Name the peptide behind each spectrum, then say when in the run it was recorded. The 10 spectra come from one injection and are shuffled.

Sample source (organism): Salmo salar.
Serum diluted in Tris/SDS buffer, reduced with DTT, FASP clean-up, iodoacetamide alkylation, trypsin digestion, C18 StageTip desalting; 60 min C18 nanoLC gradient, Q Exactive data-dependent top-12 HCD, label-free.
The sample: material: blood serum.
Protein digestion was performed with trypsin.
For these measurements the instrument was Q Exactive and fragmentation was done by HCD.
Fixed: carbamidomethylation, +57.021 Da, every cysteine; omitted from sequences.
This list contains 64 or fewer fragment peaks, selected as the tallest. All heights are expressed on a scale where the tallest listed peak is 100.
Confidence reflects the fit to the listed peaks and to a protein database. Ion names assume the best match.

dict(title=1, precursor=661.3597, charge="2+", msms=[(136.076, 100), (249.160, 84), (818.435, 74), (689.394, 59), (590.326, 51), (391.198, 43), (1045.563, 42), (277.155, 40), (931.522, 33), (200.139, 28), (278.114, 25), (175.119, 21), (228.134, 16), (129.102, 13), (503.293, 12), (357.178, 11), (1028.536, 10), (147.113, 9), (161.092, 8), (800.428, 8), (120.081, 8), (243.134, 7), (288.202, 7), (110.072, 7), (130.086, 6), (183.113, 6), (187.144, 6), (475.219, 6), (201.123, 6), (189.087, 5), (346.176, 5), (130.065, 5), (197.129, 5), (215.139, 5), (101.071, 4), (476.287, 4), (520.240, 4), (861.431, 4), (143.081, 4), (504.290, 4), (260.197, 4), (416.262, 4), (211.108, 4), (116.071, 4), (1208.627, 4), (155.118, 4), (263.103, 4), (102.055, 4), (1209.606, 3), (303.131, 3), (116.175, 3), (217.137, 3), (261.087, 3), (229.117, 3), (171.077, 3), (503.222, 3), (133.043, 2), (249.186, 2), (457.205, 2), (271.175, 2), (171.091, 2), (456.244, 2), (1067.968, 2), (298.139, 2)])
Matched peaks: 175.119: y1; 288.202: y2; 416.262: y3; 503.293: y4; 590.326: y5; 689.394: y6; 818.435: y7; 931.522: y8; 1045.563: y9; 1208.627: y10; 277.155: b2; 391.198: b3; 271.175: y2-NH3; 800.428: y7-H2O; 1028.536: y9-NH3; 249.160: a2; 200.139: internal NL-CO; 201.123: internal EV-CO; 211.108: internal EV-H2O; 215.139: internal LE-CO; 228.134: internal NL; 229.117: internal EV; 243.134: internal LE; 278.114: internal YN; 303.131: internal SSQ; 357.178: internal NLE; 456.244: internal NLEV; 520.240: internal YNLE; 101.071: imm(Q); 102.055: imm(E); 136.076: imm(Y)
First choice: LYNLEVSSQIR (confidence 0.99)
Recorded at 33.0 min

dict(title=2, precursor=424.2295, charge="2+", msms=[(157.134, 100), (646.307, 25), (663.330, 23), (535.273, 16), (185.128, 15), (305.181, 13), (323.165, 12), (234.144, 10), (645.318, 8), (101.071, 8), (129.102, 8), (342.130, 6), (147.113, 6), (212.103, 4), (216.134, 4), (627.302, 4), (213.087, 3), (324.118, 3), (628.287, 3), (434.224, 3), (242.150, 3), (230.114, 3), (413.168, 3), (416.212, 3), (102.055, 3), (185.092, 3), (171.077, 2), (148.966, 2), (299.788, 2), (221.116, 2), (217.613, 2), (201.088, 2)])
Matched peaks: 147.113: y1; 234.144: y2; 305.181: y3; 434.224: y4; 217.613: y4²⁺; 535.273: y5; 663.330: y6; 185.128: b2; 129.102: y1-H2O; 216.134: y2-H2O; 416.212: y4-H2O; 645.318: y6-H2O; 646.307: y6-NH3; 323.165: y6-H2O²⁺; 157.134: a2; 201.088: internal EA; 212.103: internal QT-H2O; 230.114: internal QT; 242.150: internal IQ; 101.071: imm(Q); 102.055: imm(E)
First choice: AIQTEASK (confidence 0.99)
Recorded at 6.2 min

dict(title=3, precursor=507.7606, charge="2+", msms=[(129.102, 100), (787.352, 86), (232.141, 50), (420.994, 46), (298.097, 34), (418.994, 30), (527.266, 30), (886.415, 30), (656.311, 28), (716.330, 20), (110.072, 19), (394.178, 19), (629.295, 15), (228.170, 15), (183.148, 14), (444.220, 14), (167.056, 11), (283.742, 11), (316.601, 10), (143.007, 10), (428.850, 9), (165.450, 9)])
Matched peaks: 527.266: y4; 656.311: y5; 787.352: y6; 394.178: y6²⁺; 886.415: y7; 228.170: b2; 110.072: imm(H)
First choice: KVMEHNTR (confidence 0.99)
Recorded at 0.4 min

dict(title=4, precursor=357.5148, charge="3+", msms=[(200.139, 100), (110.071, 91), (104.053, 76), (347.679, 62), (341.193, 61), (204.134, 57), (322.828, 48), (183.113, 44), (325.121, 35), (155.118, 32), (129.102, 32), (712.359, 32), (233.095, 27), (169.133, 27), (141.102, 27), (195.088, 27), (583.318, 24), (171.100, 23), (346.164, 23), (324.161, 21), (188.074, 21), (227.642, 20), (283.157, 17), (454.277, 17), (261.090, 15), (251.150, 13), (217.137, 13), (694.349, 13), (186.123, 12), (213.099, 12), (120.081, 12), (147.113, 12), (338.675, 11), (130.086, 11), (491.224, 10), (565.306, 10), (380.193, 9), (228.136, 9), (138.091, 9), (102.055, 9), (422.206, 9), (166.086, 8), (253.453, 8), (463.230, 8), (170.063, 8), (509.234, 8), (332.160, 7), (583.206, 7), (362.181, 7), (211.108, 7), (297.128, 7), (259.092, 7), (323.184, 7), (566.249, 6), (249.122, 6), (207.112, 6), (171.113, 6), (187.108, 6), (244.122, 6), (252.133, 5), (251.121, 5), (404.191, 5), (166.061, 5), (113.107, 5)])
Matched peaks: 147.113: y1; 204.134: y2; 341.193: y3; 171.100: y3²⁺; 454.277: y4; 227.642: y4²⁺; 583.318: y5; 712.359: y6; 422.206: y7²⁺; 228.136: b2; 129.102: y1-H2O; 130.086: y1-NH3; 186.123: y2-H2O; 187.108: y2-NH3; 323.184: y3-H2O; 565.306: y5-H2O; 283.157: y5-H2O²⁺; 694.349: y6-H2O; 347.679: y6-H2O²⁺; 211.108: b2-NH3; 200.139: a2; 195.088: internal HG; 233.095: internal ME-CO; 251.150: internal IH; 259.092: internal EE; 261.090: internal ME; 362.181: internal EIH-H2O; 380.193: internal EIH; 509.234: internal EEIH; 102.055: imm(E); 104.053: imm(M); 110.071: imm(H)
First choice: NLMEEIHGK (confidence 0.99)
Recorded at 23.6 min

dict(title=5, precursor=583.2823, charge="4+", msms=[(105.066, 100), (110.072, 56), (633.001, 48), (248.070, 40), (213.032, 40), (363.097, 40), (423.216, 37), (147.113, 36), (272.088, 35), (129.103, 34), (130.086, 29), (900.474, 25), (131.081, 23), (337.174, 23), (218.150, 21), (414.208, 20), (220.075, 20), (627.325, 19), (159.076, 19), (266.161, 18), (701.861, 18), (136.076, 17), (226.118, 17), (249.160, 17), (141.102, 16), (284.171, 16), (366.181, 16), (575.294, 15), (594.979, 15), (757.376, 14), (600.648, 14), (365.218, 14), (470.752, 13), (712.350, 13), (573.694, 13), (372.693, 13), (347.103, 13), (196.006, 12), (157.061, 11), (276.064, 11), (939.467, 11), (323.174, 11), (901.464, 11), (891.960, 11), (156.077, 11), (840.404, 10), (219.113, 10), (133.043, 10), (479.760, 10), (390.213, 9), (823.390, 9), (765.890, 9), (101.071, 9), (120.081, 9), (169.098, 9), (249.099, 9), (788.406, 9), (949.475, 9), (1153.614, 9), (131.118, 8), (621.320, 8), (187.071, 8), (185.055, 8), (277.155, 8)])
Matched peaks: 147.113: y1; 284.171: y2; 575.294: y4; 712.350: y5; 840.404: y6; 939.467: y7; 1153.614: y9; 900.474: y15²⁺; 600.648: y15³⁺; 633.001: y16³⁺; 248.070: b2; 363.097: b3; 129.103: y1-H2O; 130.086: y1-NH3; 266.161: y2-H2O; 823.390: y6-NH3; 891.960: y15-NH3²⁺; 220.075: a2; 347.103: internal CDA; 101.071: imm(Q); 110.072: imm(H); 133.043: imm(C(cam)); 136.076: imm(Y)
First choice: SCDAPPQVNHATIVQHYQHK (confidence 0.99)
Recorded at 19.0 min

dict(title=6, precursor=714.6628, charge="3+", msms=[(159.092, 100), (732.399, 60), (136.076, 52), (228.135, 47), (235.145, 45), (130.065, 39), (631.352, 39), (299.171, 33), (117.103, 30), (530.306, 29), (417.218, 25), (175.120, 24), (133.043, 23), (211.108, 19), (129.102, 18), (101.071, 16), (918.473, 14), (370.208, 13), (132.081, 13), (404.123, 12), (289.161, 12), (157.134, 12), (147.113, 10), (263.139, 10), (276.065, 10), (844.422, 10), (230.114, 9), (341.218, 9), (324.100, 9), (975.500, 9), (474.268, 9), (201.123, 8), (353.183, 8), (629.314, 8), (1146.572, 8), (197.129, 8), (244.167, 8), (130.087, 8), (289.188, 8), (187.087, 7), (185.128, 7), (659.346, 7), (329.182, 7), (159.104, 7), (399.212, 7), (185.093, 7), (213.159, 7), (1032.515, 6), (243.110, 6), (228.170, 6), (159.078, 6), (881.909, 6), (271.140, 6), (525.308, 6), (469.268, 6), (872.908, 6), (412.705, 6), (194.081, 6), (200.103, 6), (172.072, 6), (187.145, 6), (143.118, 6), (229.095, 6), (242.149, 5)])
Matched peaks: 175.120: y1; 289.161: y2; 417.218: y3; 530.306: y4; 631.352: y5; 732.399: y6; 918.473: y7; 975.500: y8; 1032.515: y9; 1146.572: y10; 263.139: b2; 399.212: y3-H2O; 629.314: y11-NH3²⁺; 235.145: a2; 172.072: internal NG; 230.114: internal QT; 242.149: internal IQ; 243.110: internal QN; 276.065: internal CD; 324.100: internal YC; 404.123: internal CDQ; 101.071: imm(Q); 133.043: imm(C(cam)); 136.076: imm(Y); 159.092: imm(W)
First choice: VYCDQTTQNGGWTTIQNR (confidence 0.99)
Recorded at 28.2 min

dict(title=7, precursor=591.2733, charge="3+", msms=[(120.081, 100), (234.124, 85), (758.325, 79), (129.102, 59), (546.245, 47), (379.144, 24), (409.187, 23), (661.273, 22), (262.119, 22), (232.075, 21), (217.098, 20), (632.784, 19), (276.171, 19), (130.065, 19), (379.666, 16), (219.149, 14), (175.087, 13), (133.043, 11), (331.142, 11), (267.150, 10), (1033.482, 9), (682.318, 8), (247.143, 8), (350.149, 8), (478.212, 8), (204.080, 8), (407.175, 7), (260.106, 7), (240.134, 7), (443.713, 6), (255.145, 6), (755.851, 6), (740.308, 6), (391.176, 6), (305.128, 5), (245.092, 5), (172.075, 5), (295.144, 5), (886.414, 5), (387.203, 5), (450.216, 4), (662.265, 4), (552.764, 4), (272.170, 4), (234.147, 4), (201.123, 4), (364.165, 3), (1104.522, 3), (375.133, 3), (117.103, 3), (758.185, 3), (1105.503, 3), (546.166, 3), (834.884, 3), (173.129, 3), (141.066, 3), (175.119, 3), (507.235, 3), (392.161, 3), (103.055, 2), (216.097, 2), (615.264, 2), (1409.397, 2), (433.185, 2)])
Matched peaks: 175.119: y1; 272.170: y2; 546.245: y5; 661.273: y6; 331.142: y6²⁺; 758.325: y7; 379.666: y7²⁺; 886.414: y8; 443.713: y8²⁺; 1033.482: y9; 1104.522: y10; 552.764: y10²⁺; 632.784: y11²⁺; 682.318: y12²⁺; 755.851: y13²⁺; 262.119: b2; 409.187: b3; 255.145: y2-NH3; 740.308: y7-H2O; 245.092: b2-NH3; 391.176: b3-H2O; 392.161: b3-NH3; 234.124: a2; 204.080: internal CA-CO; 219.149: internal FV-CO; 232.075: internal CA; 247.143: internal FV; 260.106: internal VC; 267.150: internal FF-CO; 276.171: internal FK; 295.144: internal FF; 379.144: internal CAF; 407.175: internal FVC; 478.212: internal FVCA; 507.235: internal CAFK; 120.081: imm(F); 133.043: imm(C(cam))
First choice: NFFVCAFKPDGGCPR (confidence 0.99)
Recorded at 38.0 min

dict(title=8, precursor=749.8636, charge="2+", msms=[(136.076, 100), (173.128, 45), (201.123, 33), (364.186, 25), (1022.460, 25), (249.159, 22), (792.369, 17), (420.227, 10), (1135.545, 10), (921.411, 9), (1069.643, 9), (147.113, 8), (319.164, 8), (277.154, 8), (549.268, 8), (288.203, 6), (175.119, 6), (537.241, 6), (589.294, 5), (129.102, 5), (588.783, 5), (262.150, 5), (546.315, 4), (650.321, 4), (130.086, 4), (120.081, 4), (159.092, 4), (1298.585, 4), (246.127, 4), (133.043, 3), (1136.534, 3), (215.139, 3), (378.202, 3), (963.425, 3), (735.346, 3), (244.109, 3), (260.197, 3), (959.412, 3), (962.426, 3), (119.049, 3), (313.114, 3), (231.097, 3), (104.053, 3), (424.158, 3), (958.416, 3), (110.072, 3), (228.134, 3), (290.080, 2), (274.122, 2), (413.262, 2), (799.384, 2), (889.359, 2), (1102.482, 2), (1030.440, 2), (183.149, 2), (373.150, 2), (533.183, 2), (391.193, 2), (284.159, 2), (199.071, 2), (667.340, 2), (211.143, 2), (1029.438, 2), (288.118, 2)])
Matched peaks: 147.113: y1; 260.197: y2; 420.227: y3; 549.268: y4; 735.346: y5; 792.369: y6; 921.411: y7; 1022.460: y8; 1135.545: y9; 201.123: b2; 364.186: b3; 129.102: y1-H2O; 130.086: y1-NH3; 173.128: a2; 215.139: internal IT; 231.097: internal TE; 244.109: internal GW; 246.127: internal CI-CO; 249.159: internal LY-CO; 274.122: internal CI; 277.154: internal LY; 288.118: internal TEG; 290.080: internal EC; 373.150: internal EGW; 378.202: internal YIT; 533.183: internal GWEC; 133.043: imm(C(cam)); 136.076: imm(Y); 159.092: imm(W)
First choice: SLYITEGWECIK (confidence 0.99)
Likely also present: HGDNILNESYAACMYLESR (3+), giving 175.119: y1; 262.150: y2; 391.193: y3; 424.158: b4; 537.241: b5; 650.321: b6; 667.340: y5; 958.416: y7
Recorded at 42.2 min

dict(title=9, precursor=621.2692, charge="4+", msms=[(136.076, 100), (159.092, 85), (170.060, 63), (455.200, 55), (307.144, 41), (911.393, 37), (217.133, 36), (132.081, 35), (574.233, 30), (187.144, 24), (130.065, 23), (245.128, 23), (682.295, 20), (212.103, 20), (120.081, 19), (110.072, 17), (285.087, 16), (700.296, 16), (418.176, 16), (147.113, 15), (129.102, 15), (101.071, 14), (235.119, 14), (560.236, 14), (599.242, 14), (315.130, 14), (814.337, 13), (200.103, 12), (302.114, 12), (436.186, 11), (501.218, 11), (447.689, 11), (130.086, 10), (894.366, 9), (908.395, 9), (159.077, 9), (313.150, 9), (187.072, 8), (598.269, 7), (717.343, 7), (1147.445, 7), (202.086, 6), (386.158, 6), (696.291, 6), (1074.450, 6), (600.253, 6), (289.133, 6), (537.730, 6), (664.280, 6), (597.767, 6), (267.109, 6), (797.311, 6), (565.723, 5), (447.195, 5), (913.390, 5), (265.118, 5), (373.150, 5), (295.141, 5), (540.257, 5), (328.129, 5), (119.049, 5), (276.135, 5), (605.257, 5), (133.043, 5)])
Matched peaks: 147.113: y1; 307.144: y2; 436.186: y3; 700.296: y5; 814.337: y6; 911.393: y7; 1074.450: y8; 537.730: y8²⁺; 302.114: b2; 373.150: b3; 129.102: y1-H2O; 130.086: y1-NH3; 289.133: y2-H2O; 418.176: y3-H2O; 797.311: y6-NH3; 894.366: y7-NH3; 447.195: y7-H2O²⁺; 447.689: y7-NH3²⁺; 574.233: b9-NH3²⁺; 696.291: b11-NH3²⁺; 159.077: internal DA-CO; 187.072: internal DA; 200.103: internal AQ; 212.103: internal PN; 217.133: internal PF-CO; 235.119: internal PH; 245.128: internal PF; 265.118: internal TY; 267.109: internal HE; 295.141: internal PNT-H2O; 313.150: internal PNT; 315.130: internal DAQ; 501.218: internal PHEH; 598.269: internal PHEHP; 605.257: internal PNTYE; 101.071: imm(Q); 110.072: imm(H); 120.081: imm(F); 133.043: imm(C(cam)); 136.076: imm(Y); 159.092: imm(W)
First choice: WDAQYPHEHPFYPNTYECK (confidence 0.99)
Recorded at 30.7 min

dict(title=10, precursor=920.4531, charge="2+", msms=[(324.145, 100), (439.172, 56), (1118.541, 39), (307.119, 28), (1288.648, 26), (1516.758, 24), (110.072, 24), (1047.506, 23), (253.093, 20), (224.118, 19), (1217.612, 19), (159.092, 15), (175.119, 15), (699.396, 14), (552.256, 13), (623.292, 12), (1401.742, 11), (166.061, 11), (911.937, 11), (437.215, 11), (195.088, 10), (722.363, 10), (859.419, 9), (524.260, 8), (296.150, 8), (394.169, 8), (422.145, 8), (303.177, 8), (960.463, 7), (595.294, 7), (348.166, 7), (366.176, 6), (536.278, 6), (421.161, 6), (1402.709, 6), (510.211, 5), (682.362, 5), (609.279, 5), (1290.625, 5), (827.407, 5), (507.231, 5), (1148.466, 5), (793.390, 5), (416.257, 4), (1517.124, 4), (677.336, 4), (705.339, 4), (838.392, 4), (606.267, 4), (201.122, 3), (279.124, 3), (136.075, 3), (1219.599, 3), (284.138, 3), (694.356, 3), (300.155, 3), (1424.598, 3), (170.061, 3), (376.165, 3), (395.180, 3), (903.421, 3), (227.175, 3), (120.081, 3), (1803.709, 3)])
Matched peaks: 175.119: y1; 303.177: y2; 416.257: y3; 699.396: y5; 859.419: y6; 960.463: y7; 1047.506: y8; 524.260: y8²⁺; 1118.541: y9; 1217.612: y10; 1288.648: y11; 1401.742: y12; 1516.758: y13; 827.407: y14²⁺; 324.145: b2; 439.172: b3; 552.256: b4; 623.292: b5; 722.363: b6; 793.390: b7; 682.362: y5-NH3; 421.161: b3-H2O; 296.150: a2; 595.294: a5; 911.937: parent-NH3²⁺; 253.093: internal HD; 284.138: internal PW; 300.155: internal DIA; 366.176: internal HDI; 437.215: internal HDIA; 110.072: imm(H); 159.092: imm(W)
First choice: WHDIAVASTCPWIQR (confidence 0.99)
Recorded at 37.4 min